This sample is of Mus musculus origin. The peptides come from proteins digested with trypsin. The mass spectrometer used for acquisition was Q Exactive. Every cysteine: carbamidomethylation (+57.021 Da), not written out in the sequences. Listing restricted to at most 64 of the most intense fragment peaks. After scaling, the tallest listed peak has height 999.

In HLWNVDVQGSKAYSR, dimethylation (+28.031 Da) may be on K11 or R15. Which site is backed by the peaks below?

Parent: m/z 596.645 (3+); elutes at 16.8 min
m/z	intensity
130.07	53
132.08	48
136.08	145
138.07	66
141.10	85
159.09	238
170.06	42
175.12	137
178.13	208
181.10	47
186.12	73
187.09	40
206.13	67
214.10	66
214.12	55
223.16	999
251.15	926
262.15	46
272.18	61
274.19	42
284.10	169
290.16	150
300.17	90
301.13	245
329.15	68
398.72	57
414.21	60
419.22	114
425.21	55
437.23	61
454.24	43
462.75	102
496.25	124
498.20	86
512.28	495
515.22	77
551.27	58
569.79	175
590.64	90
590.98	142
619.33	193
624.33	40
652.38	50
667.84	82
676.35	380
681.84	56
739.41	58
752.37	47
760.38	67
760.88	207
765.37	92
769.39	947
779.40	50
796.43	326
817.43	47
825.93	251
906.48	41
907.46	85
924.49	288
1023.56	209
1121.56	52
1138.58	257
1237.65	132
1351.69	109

Site assignment: K11 (HLWNVDVQGSK(me2)AYSR). The modification must be on K11, not on R15, to fit y1 at 175.12, y3 at 425.21 and y4 at 496.25.

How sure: probable
Ion assignments: imm. Y 136.08, imm. W 159.09, y1 175.12, internal NV-CO 186.12, internal NV 214.12, a2 223.16, b2 251.15, y2 262.15, internal LW-CO 272.18, internal LW 300.17, internal WN 301.13, internal NVD 329.15, y7++ 398.72, internal LWN 414.21, b3-H2O 419.22, y3 425.21, b3 437.23, y8-NH3++ 454.24, y8++ 462.75, y4 496.25, y9++ 512.28, internal WNVD 515.22, b4 551.27, y10++ 569.79, parent-H2O+++ 590.64, parent-H2O+++ iso1 590.98, y11++ 619.33, y5 652.38, y12-NH3++ 667.84, y12++ 676.35, y6 739.41, y13-H2O++ 760.38, y13-NH3++ 760.88, b6 765.37, y13++ 769.39, y7-NH3 779.40, y7 796.43, y14++ 825.93, y8-H2O 906.48, y8-NH3 907.46, y8 924.49, y9 1023.56, y10-NH3 1121.56, y10 1138.58, y11 1237.65, y12 1351.69